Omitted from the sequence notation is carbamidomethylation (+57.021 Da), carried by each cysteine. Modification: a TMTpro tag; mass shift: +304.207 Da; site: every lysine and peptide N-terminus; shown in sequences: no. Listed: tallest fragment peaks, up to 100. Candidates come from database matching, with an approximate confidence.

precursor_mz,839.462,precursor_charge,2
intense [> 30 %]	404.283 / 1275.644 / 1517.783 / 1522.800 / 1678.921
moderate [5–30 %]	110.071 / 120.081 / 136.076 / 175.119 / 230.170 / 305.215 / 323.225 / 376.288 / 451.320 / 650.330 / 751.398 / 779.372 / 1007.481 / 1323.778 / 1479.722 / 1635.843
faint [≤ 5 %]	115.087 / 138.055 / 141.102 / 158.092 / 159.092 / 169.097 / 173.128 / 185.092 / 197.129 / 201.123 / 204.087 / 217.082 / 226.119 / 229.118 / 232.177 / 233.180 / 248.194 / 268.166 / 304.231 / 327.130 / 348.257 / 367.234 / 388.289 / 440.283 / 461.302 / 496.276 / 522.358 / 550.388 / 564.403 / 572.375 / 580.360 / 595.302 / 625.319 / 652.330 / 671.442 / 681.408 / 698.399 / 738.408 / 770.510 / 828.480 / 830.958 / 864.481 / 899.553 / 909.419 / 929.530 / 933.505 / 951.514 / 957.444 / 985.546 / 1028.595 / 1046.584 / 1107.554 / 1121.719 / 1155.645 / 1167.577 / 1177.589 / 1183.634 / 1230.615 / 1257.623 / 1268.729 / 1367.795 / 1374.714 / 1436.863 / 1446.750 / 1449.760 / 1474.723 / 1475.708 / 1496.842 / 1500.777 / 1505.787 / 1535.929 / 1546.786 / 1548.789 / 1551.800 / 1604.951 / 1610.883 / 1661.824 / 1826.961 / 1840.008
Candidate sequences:
1. VPAVVEELCTTR (99%)
Modified residues: only the fixed ones
Formula: C66[13C]7H125N17[15N]2O23S
Explained intensity: 21%
Bond coverage: 8 of 11
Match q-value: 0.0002
Measured neutral mass: 1676.909 Da
Order not fixed by the main ion series: L8-T11
Ion assignments: [(158.092, "y1-17"), (175.119, "y1"), (305.215, "whole tag"), (376.288, "a1"), (404.283, "b1"), (572.375, "b3"), (650.330, "y5"), (671.442, "b4"), (770.510, "b5"), (779.372, "y6"), (899.553, "b6"), (1007.481, "y8"), (1028.595, "b7"), (1177.589, "y10"), (1257.623, "y11-17")]

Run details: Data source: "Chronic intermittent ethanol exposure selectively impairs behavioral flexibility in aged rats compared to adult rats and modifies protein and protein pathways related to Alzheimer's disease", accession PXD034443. The sample comes from Rattus norvegicus. The sample was digested using trypsin. Spectra from Q Exactive HF.